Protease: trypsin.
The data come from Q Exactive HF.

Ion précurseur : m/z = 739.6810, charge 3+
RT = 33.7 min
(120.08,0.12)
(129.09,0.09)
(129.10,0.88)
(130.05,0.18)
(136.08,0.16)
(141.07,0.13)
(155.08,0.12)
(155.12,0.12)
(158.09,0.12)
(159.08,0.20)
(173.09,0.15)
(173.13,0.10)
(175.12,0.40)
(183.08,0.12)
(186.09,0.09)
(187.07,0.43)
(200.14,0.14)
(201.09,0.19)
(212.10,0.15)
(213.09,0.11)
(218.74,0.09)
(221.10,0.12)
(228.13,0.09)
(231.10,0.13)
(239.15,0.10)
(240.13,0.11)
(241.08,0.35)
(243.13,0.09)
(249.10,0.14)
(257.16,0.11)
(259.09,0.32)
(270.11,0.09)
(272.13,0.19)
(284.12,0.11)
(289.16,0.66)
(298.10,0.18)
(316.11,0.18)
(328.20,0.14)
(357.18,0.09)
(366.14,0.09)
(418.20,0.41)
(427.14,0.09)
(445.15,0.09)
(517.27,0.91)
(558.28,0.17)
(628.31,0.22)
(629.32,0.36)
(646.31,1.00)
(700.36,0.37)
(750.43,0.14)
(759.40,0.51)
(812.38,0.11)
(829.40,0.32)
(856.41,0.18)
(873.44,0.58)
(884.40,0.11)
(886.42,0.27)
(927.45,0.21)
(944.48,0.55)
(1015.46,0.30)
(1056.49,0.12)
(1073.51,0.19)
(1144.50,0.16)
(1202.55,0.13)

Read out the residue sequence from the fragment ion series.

For precursor m/z 739.6810 and charge 3+: neutral mass 2216.021 Da.

Reading from the C-terminal end, the y series starts at water plus a proton (19.018):
y1 175.12: +156.10 = R
y2 289.16: +114.04 = N
y3 418.20: +129.04 = E
y4 517.27: +99.07 = V
y5 646.31: +129.04 = E
y6 759.40: +113.09 = L/I
y7 873.44: +114.04 = N
y8 944.48: +71.04 = A
y9 1073.51: +129.03 = E
y10 1202.55: +129.04 = E
Remainder from the last y ion to MH+: 1014.48 = unidentified residues

b series, read from the N-terminus, beginning at a proton (1.007):
b2 257.16: +256.15 = possibly K + Q (order not shown)
b3 328.20: +71.04 = A
b5 558.28: +230.08 = possibly E + T (order not shown)
b6 629.32: +71.04 = A
b7 700.36: +71.04 = A
b8 829.40: +129.04 = E
b9 886.42: +57.02 = G
b10 1015.46: +129.04 = E
b11 1144.50: +129.04 = E

Together the steps give (256.15 Da)A(230.08 Da)AAEGEEEANLEVENR, with each open stretch written as its mass. Mass does not tell L from I, so L stands for either.

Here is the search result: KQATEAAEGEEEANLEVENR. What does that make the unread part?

256.15: KQ, 256.154 by calculation
230.08: TE, 230.090 by calculation
Peptide mass: 2216.019 Da (calculated).

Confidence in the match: 99%
Assignments: {"b2-H2O^2": 120.08, "int(AT-H2O)": 155.08, "y1-NH3": 158.09, "int(EG-CO)": 159.08, "int(AT)": 173.09, "y1": 175.12, "int(EA-H2O)": 183.08, "int(AN)": 186.09, "int(EG)": 187.07, "int(NL-CO)": 200.14, "int(EA)": 201.09, "int(TE-H2O)": 213.09, "int(NL)": 228.13, "int(TE)": 231.10, "b2-H2O": 239.15, "b2-NH3": 240.13, "int(EE-H2O)": 241.08, "int(LE)": 243.13, "b2": 257.16, "int(EE)": 259.09, "y2-NH3": 272.13, "y2": 289.16, "int(EGE-H2O)": 298.10, "int(EGE)": 316.11, "b3": 328.20, "int(NLE)": 357.18, "y3": 418.20, "y4": 517.27, "b5": 558.28, "y5-H2O": 628.31, "b6": 629.32, "y5": 646.31, "b7": 700.36, "y6": 759.40, "b8-NH3": 812.38, "b8": 829.40, "y7-NH3": 856.41, "y7": 873.44, "b9": 886.42, "y8-NH3": 927.45, "y8": 944.48, "b10": 1015.46, "y9-NH3": 1056.49, "y9": 1073.51, "b11": 1144.50, "y10": 1202.55}